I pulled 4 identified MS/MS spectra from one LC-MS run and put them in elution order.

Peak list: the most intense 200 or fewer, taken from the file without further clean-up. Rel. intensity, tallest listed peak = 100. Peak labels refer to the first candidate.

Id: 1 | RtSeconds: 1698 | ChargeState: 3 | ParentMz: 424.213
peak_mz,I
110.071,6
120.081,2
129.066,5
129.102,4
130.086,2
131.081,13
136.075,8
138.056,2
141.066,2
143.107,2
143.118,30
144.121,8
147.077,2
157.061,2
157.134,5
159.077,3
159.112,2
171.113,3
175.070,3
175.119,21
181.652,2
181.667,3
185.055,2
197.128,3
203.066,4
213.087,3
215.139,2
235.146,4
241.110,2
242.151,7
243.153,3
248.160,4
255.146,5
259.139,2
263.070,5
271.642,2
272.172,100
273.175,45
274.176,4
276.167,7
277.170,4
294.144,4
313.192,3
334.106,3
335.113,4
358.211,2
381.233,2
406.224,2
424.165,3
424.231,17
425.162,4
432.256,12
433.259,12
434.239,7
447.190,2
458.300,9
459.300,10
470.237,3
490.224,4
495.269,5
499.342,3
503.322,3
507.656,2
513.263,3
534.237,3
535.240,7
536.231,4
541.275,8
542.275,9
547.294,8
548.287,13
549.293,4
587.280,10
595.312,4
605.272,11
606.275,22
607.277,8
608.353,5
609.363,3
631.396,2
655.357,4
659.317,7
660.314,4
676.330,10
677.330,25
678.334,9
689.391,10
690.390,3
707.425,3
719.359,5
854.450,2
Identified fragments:
358.21  y4
495.27  y5 +H
608.35  y6 +I
707.43  y7 +V
854.45  y8 +M[Oxidation]
513.26  y10++ +GN
175.07  b2 +SS
129.10  y1-H2O
130.09  y1-NH3
157.06  b2-H2O
147.08  a2
110.07  Imm-H
Best candidate: SSAGNM[Oxidation]VIHGGPK
P(correct): 0.90

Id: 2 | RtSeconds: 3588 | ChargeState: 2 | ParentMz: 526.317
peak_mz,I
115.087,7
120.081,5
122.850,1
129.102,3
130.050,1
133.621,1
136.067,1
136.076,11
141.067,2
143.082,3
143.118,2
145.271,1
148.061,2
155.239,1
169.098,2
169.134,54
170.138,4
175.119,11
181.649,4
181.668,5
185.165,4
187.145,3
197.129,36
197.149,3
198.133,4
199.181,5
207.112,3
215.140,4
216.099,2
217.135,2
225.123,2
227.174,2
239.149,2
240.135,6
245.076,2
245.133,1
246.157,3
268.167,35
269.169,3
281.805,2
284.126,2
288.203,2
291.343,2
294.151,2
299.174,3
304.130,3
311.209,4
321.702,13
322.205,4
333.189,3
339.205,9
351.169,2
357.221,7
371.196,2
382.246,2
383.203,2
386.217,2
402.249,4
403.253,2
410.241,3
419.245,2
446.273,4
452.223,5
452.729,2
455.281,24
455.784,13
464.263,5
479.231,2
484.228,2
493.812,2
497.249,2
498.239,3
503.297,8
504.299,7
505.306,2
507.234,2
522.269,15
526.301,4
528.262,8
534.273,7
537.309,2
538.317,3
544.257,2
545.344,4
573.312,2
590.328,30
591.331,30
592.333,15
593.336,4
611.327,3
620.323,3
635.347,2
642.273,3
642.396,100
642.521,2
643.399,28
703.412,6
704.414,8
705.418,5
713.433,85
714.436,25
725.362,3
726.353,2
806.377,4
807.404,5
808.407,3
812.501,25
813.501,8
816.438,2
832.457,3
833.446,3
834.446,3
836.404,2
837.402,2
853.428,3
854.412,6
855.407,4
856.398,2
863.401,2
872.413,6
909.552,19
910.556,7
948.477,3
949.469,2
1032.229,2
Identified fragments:
175.12  y1 +R
246.16  y2 +A
333.19  y3 +S
446.27  y4 +L
545.34  y5 +V
642.40  y6 +P
321.70  y6++
713.43  y7 +A
357.22  y7++
812.50  y8 +V
909.55  y9 +P
455.28  y9++
143.08  b2 +AA
240.14  b3 +P
339.21  b4 +V
410.24  b5 +A
115.09  a2
311.21  a4
382.25  a5
169.10  internal AP
169.13  internal PV-CO
197.13  internal PV
268.17  internal APV
170.14  internal PV-CO iso1
198.13  internal PV iso1
269.17  internal APV iso1
322.21  y6++ iso1
455.78  y9++ iso1
643.40  y6 iso1
714.44  y7 iso1
813.50  y8 iso1
910.56  y9 iso1
Best candidate: AAPVAPVLSAR
P(correct): 0.99
Probably co-isolated: QKQELDEISTNIR/3 at m/z 525.28, with y2 288.20, y3 402.25, y4 503.30, y5 590.33, y6 703.41, y7 832.46

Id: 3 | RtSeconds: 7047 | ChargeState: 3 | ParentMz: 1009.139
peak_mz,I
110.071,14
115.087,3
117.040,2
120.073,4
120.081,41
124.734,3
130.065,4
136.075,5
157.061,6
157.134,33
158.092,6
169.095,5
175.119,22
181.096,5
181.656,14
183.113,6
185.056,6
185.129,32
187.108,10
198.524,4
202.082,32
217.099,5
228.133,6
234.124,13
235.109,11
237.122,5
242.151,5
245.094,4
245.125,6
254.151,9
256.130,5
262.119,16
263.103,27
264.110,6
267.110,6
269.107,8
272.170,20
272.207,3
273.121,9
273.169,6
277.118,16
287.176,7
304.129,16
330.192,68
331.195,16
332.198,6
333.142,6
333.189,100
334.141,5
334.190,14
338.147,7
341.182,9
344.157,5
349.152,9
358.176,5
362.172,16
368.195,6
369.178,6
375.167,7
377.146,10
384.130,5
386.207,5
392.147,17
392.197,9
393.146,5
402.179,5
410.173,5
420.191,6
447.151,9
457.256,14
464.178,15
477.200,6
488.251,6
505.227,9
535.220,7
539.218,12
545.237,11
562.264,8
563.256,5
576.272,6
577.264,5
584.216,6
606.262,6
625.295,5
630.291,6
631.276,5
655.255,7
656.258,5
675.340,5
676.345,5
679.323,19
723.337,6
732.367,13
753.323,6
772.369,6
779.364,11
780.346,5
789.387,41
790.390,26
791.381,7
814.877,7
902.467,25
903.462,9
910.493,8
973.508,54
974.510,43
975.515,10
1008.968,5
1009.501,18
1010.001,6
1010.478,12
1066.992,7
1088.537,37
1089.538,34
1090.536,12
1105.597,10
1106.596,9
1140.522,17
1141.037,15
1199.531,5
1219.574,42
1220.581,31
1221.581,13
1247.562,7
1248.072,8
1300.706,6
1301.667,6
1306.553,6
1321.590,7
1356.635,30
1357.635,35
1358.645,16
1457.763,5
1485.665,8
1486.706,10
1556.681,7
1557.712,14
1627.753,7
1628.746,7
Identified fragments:
175.12  y1 +R
333.19  y3 +GT
562.26  y5 +ND
675.34  y6 +L
732.37  y7 +G
789.39  y8 +G
902.47  y9 +L
973.51  y10 +A
1088.54  y11 +D
1219.57  y12 +M
1356.64  y13 +H
1627.75  y16 +AAE
185.13  b2 +IA
386.21  b4 +SN
158.09  y1-NH3
545.24  y5-NH3
273.12  y5-NH3++
358.18  y7-NH3++
254.15  b3-H2O
368.20  b4-H2O
369.18  b4-NH3
630.29  b6-H2O
631.28  b6-NH3
157.13  a2
202.08  internal SN
228.13  internal LN
234.12  internal NF-CO
235.11  internal FD-CO
242.15  internal ALG
262.12  internal NF
263.10  internal FD
267.11  internal EH
269.11  internal HM
277.12  internal FE
338.15  internal AEH
349.15  internal SNF
362.17  internal FDV
377.15  internal NFD
392.15  internal DFE
410.17  internal FDF
420.19  internal ASNF
464.18  internal SNFD
477.20  internal DVFD
505.23  internal DFEL
539.22  internal FDFE
110.07  Imm-H
120.08  Imm-F
334.19  y3 iso1
676.35  y6 iso1
790.39  y8 iso1
974.51  y10 iso1
975.52  y10 iso2
1089.54  y11 iso1
1090.54  y11 iso2
1220.58  y12 iso1
1221.58  y12 iso2
1357.64  y13 iso1
1358.65  y13 iso2
1628.75  y16 iso1
Best candidate: IASNFDVFDFELAAEHMDALGGLNDGTR
P(correct): 0.99

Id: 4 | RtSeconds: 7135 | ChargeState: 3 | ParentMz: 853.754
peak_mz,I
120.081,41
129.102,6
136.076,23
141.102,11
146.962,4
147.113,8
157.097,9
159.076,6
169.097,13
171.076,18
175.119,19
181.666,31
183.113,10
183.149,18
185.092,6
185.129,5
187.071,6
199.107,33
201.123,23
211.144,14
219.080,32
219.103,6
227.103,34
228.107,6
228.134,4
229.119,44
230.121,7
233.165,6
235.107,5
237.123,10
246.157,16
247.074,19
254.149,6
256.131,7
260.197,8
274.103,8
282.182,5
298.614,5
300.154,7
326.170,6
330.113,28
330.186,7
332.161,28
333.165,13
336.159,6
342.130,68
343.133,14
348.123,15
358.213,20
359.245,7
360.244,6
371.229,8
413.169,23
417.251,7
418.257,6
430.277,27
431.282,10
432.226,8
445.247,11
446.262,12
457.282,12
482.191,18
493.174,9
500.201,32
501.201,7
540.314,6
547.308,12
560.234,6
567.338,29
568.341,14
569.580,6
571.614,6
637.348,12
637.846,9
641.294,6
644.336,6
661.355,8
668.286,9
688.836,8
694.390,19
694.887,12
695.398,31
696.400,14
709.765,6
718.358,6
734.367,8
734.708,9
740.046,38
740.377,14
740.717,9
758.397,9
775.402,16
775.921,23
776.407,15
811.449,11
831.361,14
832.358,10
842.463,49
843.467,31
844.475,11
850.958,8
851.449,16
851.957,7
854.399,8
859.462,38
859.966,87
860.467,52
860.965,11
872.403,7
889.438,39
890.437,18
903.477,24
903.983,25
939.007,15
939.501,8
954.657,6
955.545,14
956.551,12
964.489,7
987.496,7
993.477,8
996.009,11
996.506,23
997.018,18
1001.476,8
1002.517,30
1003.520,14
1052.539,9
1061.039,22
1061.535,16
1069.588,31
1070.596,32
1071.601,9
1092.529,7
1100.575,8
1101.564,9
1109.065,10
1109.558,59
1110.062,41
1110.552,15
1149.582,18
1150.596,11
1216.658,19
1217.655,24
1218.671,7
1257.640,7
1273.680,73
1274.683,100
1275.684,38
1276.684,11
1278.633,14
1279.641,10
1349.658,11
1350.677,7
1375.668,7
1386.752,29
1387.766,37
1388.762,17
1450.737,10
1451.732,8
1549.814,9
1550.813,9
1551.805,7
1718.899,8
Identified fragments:
147.11  y1 +K
260.20  y2 +I
446.26  y4 +GE
547.31  y5 +T
661.36  y6 +N
775.40  y7 +N
889.44  y8 +N
1002.52  y9 +I
1149.58  y10 +F
1278.63  y11 +E
1349.66  y12 +A
1450.74  y13 +T
247.07  b2 +DM
348.12  b3 +T
129.10  y1-H2O
371.23  y3-H2O
644.34  y6-NH3
872.40  y8-NH3
330.11  b3-H2O
493.17  b4-H2O
219.08  a2
120.08  Imm-F
136.08  Imm-Y
776.41  y7 iso1
890.44  y8 iso1
1003.52  y9 iso1
1279.64  y11 iso1
1451.73  y13 iso1
Best candidate: DMTYAAPLFVTAEFINNNTGEIK
P(correct): 0.99
Probably co-isolated: LDLPEDASPAYLGFNLFQHAIAR/3 at m/z 853.44, with y1 175.12, b2 229.12, y2 246.16, y4 430.28, y5 567.34, y6 695.40, y7 842.46, y8 955.55, y9 1069.59, y10 1216.66, y11 1273.68

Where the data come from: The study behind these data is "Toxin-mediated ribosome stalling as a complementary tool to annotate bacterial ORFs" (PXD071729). The sample is from Mycobacterium tuberculosis H37Rv. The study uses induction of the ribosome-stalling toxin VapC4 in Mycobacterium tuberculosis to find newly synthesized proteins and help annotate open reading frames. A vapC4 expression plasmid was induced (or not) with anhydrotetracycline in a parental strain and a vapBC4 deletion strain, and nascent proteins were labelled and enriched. Protease: trypsin. For these measurements the instrument was Orbitrap Eclipse.